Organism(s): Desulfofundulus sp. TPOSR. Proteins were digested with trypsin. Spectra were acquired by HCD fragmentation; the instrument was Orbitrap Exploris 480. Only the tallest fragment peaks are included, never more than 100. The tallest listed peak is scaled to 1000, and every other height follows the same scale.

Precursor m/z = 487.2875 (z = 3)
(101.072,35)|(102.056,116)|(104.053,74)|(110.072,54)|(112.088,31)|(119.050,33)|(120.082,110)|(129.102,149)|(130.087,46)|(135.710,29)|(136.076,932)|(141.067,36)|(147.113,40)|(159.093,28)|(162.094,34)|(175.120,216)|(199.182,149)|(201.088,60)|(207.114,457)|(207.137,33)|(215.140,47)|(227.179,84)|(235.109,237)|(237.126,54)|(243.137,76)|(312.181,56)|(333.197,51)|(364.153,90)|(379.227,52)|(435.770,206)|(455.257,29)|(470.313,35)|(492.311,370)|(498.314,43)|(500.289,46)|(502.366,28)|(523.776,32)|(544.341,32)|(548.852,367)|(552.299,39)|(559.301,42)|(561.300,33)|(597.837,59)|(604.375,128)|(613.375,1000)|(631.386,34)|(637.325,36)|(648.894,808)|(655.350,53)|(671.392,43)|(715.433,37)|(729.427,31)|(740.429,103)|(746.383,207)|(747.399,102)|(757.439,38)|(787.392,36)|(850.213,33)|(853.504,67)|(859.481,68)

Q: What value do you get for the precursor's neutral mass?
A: By the relation M = (m/z − 1.00728) × 3, M is 1458.841 Da.

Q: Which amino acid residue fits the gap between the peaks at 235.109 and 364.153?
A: Taking the difference yields 129.044, in agreement with glutamate (E), residue mass 129.043.

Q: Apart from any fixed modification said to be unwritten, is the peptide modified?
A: No, there is none to report.

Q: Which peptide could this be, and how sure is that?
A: YAEILLNQAIRR (near certain, 99%)

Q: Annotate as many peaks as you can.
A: y1 175.120, y6 757.439, y6^2 379.227, y7^2 435.770, y8^2 492.311, y9^2 548.852, y10^2 613.375, y11^2 648.894, b2 235.109, b3 364.153, y4-NH3 498.314, y7-NH3 853.504, y10-H2O^2 604.375, a2 207.114, IL-CO internal 199.182, AE internal 201.088, EI-CO internal 215.140, IL internal 227.179, EI internal 243.137, immonium Q 101.072, immonium E 102.056, immonium R-NH3 112.088, immonium Y 136.076

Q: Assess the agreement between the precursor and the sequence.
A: The m/z calculates to 487.2842, so the error is +6.8 ppm.

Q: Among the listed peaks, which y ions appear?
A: y1, y6, y7, y8, y9, y10 and y11.

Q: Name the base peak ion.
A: Assignment for m/z 613.375: y10^2, i.e. the last 10 residues (EILLNQAIRR), charge 2+.

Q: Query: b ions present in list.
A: b2 and b3.